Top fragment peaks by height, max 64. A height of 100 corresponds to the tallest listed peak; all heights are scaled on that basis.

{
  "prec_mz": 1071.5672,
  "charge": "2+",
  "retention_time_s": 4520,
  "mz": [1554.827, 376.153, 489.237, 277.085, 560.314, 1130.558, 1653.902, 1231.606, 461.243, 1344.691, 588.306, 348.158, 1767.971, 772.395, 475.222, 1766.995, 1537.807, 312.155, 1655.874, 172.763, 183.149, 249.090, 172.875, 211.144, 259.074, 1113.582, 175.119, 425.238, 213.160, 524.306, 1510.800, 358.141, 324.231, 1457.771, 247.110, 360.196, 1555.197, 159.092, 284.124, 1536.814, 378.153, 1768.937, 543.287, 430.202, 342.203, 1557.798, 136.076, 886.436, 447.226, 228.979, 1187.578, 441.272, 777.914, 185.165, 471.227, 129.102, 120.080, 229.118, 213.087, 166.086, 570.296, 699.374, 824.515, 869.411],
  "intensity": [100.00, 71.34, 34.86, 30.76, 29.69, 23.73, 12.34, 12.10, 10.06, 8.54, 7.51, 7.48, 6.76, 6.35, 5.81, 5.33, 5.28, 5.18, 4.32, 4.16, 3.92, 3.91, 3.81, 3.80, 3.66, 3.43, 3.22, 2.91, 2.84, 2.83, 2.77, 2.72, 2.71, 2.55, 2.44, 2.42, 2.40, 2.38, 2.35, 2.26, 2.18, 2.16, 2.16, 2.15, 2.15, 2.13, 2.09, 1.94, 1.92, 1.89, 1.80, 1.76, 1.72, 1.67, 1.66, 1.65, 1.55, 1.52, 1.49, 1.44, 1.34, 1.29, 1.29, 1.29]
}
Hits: not identified
Precursor neutral mass: 2141.120 Da

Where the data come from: Sample details: organism: Metallosphaera javensis and Candidatus Micrarchaeota ARM-1; material: whole cells; treatment: co-culture with symbiont ARM-1. Proteins were proteolysed with trypsin. The instrument in this experiment was Orbitrap Exploris 480; ions were fragmented by HCD.